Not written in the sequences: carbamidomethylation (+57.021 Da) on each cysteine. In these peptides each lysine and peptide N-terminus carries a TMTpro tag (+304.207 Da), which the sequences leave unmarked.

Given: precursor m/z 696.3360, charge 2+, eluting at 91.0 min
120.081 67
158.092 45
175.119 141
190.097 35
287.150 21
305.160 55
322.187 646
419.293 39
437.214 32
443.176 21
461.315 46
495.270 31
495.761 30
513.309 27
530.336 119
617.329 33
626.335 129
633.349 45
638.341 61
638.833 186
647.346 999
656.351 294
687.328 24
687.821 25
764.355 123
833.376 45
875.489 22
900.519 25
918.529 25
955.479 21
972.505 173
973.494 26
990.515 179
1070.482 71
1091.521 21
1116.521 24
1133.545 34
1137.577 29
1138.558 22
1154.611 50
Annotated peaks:
* 175.12 = y1 +R
* 322.19 = y2 +F
* 437.21 = y3 +D
* 764.36 = y6 +PTE
* 461.32 = b1 +R
* 1070.48 = b6
* 158.09 = y1-NH3
* 305.16 = y2-NH3
* 833.38 = y7-H3PO4
* 530.34 = b2-H3PO4
* 972.51 = b6-H3PO4
* 647.35 = p-H3PO4++
* 687.33 = p-H2O++
* 687.82 = p-NH3++
* 443.18 = internal PTED
* 120.08 = Imm-F
Likeliest peptide: RS[Phospho]PTEDFR
P(correct): 99%
Other contenders: -
Monoisotopic mass: 1390.6567 Da
Precursor error: +0.5 ppm
Explained intensity: 65%
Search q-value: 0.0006
Protein's organism: Homo sapiens
Stretches of unproven order: P3-E5

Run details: Taxonomy: Homo sapiens. Sample details: method: TMTpro 18-plex, Orbitrap HCD MS2. Peptides were produced with trypsin as the protease. MS2 fragmentation method: HCD.